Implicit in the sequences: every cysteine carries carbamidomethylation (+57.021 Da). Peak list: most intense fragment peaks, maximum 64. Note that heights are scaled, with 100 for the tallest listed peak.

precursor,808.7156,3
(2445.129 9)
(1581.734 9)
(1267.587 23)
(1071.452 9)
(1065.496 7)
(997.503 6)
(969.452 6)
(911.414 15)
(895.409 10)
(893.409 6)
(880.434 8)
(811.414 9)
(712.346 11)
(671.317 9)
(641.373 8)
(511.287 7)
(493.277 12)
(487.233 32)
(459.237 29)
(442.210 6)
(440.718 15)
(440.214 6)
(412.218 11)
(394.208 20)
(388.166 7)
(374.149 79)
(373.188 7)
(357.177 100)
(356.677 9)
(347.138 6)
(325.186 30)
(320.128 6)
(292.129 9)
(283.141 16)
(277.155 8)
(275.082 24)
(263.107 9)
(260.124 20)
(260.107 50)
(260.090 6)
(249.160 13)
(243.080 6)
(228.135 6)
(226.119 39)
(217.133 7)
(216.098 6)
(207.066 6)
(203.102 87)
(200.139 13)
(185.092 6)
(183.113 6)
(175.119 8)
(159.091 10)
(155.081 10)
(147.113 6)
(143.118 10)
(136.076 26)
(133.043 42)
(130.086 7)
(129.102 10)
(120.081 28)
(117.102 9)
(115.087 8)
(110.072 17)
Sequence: VCNIPQVSVCPFQK(hex)TM(ox)PGPS
P(correct): 60%
Matched peaks: [(120.081, "immonium F"), (133.043, "immonium C(cam)"), (155.081, "PG internal"), (185.092, "y2-H2O"), (200.139, "NI-CO internal"), (203.102, "y2"), (226.119, "PQ internal"), (228.135, "NI internal"), (260.107, "b2"), (260.124, "y3"), (275.082, "CN internal"), (325.186, "NIP internal"), (347.138, "SVC internal"), (357.177, "y4"), (373.188, "PFQ internal"), (374.149, "b3"), (388.166, "CNI internal"), (412.218, "PQVS internal"), (440.214, "y5-CH4SO"), (459.237, "a4"), (487.233, "b4"), (511.287, "PQVSV internal"), (671.317, "PQVSVC internal"), (712.346, "b6"), (811.414, "b7"), (880.434, "b8-H2O"), (895.409, "y7"), (911.414, "PFQK(hex)TM(ox) internal"), (969.452, "y16++"), (1267.587, "y10")]

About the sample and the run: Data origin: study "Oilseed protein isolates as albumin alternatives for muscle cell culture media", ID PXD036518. The sample: organism: Brassica napus; material: rapeseed protein isolate; extract: alkaline extraction, acid precipitation, soluble at pH 7.2, ultrafiltration 3 kDa. Digested with trypsin. The fragmentation method was HCD, and the measurements were made on Orbitrap Exploris 480.